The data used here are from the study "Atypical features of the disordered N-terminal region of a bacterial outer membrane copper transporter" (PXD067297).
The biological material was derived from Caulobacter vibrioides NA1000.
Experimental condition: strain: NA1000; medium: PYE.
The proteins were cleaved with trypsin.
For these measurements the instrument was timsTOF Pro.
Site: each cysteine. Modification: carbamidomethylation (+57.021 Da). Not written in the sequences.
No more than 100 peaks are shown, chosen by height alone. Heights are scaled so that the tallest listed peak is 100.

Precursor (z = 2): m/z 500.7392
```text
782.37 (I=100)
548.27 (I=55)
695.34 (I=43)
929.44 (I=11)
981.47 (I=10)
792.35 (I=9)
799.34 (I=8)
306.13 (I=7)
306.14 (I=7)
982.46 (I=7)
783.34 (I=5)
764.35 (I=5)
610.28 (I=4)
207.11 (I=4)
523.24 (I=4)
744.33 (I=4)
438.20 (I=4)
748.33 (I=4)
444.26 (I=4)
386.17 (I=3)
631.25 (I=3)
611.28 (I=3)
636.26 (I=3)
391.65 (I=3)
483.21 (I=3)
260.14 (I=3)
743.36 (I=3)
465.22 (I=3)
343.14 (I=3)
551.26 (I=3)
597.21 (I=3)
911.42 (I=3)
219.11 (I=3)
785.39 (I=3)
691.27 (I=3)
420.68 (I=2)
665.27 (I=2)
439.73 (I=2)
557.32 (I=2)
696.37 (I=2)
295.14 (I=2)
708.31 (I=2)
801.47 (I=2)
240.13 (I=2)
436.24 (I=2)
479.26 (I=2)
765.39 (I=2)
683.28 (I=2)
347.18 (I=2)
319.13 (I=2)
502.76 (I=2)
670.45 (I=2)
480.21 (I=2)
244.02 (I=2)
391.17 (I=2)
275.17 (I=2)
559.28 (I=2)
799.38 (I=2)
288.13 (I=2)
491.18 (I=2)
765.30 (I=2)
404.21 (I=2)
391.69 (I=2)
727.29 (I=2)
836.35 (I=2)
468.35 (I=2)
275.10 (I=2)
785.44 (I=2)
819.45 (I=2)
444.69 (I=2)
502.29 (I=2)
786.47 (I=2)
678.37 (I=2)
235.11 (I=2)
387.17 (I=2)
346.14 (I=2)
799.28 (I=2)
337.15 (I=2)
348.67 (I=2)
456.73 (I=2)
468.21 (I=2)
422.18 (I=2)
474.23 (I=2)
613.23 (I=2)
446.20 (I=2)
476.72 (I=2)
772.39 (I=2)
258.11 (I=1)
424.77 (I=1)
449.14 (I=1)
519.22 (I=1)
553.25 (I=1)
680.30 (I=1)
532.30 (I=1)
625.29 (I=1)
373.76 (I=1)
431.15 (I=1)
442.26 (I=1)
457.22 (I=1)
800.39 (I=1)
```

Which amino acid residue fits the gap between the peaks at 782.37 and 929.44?
It works out to 147.07, which fits phenylalanine (F) (residue mass 147.07).

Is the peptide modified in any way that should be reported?
Modifications to report: none.

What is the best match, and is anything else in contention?
AFSFGSEQK, confident

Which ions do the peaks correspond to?
207.11 [int(FS-CO)], 219.11 [b2], 235.11 [int(FS)], 258.11 [int(EQ)], 275.17 [y2], 306.14 [b3], 391.69 [y7++], 404.21 [y3], 465.22 [y8++], 474.23 [y4-NH3], 548.27 [y5], 695.34 [y6], 764.35 [y7-H2O], 782.37 [y7], 836.35 [b8-H2O], 911.42 [y8-H2O], 929.44 [y8]

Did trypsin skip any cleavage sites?
Zero.